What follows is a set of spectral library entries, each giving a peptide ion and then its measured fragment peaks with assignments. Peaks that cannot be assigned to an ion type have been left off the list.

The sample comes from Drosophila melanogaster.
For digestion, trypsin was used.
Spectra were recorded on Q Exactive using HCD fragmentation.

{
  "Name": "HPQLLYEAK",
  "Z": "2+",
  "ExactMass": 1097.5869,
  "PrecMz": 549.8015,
  "moz": [101.071, 102.055, 110.072, 129.102, 130.086, 136.076, 147.113, 200.139, 201.123, 218.150, 226.118, 235.120, 329.184, 339.203, 345.167, 510.257, 540.794, 736.427, 863.442, 961.538],
  "RelativeIntensity": [11, 22, 100, 72, 29, 41, 42, 10, 11, 30, 22, 25, 7, 15, 18, 12, 10, 8, 9, 11],
  "ion": ["imm(Q)", "imm(E)", "imm(H)", "y(1)-H2O", "y(1)-NH3", "imm(Y)", "y(1)", "y(2)-H2O", "y(2)-NH3", "y(2)", "internal PQ", "b(2)", "y(3)-H2O", "internal PQL", "b(3)-H2O", "y(4)", "p-H2O++", "y(6)", "b(7)-H2O", "y(8)"]
}
Estimated confidence: near certain, 99%

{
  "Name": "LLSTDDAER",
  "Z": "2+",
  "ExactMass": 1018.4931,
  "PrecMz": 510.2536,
  "moz": [102.056, 173.128, 175.119, 189.088, 199.181, 201.123, 227.176, 375.199, 490.228, 605.253, 706.299, 775.321, 793.332, 906.415],
  "RelativeIntensity": [3, 7, 24, 4, 73, 5, 19, 23, 21, 12, 13, 5, 100, 12],
  "ion": ["imm(E)", "internal LS-CO", "y(1)", "internal ST", "a(2)", "internal LS", "b(2)", "y(3)", "y(4)", "y(5)", "y(6)", "y(7)-H2O", "y(7)", "y(8)"]
}
Estimated confidence: near certain, 99%

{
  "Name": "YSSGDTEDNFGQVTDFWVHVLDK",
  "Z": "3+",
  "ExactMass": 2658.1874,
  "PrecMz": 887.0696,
  "moz": [101.071, 102.055, 110.072, 120.081, 129.102, 130.086, 136.076, 147.113, 159.092, 173.129, 201.123, 223.108, 229.118, 233.092, 237.135, 251.103, 262.141, 320.125, 328.188, 375.224, 474.293, 611.352, 710.420, 896.501, 1043.569, 1158.595, 1259.638],
  "RelativeIntensity": [12, 8, 16, 42, 13, 8, 100, 16, 15, 36, 32, 40, 19, 14, 11, 17, 12, 9, 15, 19, 11, 31, 14, 11, 9, 9, 20],
  "ion": ["imm(Q)", "imm(E)", "imm(H)", "imm(F)", "y(1)-H2O", "y(1)-NH3", "imm(Y)", "y(1)", "imm(W)", "internal VT-CO", "internal VT", "a(2)", "internal LD", "b(2)-H2O", "internal VH", "b(2)", "y(2)", "b(3)-H2O", "internal VLD", "y(3)", "y(4)", "y(5)", "y(6)", "y(7)", "y(8)", "y(9)", "y(10)"]
}
Estimated confidence: near certain, 99%

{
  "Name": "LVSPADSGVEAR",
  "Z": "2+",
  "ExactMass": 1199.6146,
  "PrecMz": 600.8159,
  "moz": [175.119, 185.165, 213.160, 246.156, 451.222, 531.292, 618.320, 733.347, 804.384, 901.436, 988.468],
  "RelativeIntensity": [42, 100, 60, 30, 69, 18, 73, 55, 57, 69, 79],
  "ion": ["y(1)", "a(2)", "b(2)", "y(2)", "y(9)++", "y(5)", "y(6)", "y(7)", "y(8)", "y(9)", "y(10)"]
}
Estimated confidence: near certain, 99%

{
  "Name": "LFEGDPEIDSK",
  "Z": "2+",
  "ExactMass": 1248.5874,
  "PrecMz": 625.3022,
  "moz": [120.081, 129.103, 147.113, 233.165, 234.145, 261.160, 340.188, 349.172, 455.215, 462.257, 688.352, 860.400, 989.443],
  "RelativeIntensity": [100, 13, 13, 80, 19, 22, 18, 19, 19, 14, 60, 17, 21],
  "ion": ["imm(F)", "y(1)-H2O", "y(1)", "a(2)", "y(2)", "b(2)", "internal PEI", "y(3)", "internal DPEI", "y(4)", "y(6)", "y(8)", "y(9)"]
}
Estimated confidence: near certain, 99%